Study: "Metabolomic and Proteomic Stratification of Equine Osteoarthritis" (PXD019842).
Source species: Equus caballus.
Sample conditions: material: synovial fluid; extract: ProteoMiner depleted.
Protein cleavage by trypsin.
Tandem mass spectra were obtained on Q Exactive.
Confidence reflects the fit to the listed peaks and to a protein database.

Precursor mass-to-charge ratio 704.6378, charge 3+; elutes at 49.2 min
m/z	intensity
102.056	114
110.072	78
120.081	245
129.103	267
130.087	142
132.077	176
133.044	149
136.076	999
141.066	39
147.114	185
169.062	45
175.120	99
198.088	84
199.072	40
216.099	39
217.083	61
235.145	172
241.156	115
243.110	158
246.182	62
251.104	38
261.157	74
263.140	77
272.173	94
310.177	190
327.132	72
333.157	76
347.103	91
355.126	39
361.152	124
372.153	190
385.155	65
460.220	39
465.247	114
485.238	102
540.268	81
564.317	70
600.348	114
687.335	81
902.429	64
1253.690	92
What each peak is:
136.076,Y immonium
129.103,y1-H2O
120.081,F immonium
310.177,y2
372.153,b3
147.114,y1
243.110,b2
133.044,C(cam) immonium
130.087,y1-NH3
102.056,E immonium
485.238,b4
347.103,int. C[+57.0215]AD
198.088,int. NT-H2O
687.335,y5
540.268,y4
902.429,y7
217.083,int. SE
199.072,int. SE-H2O
216.099,int. NT
355.126,b3-NH3
251.104,int. YS
Likeliest peptide: [+57.0215]-GQELC[+57.0215]ADYSENTFTEYK (confidence 70%)
Precursor neutral mass: 2110.892 Da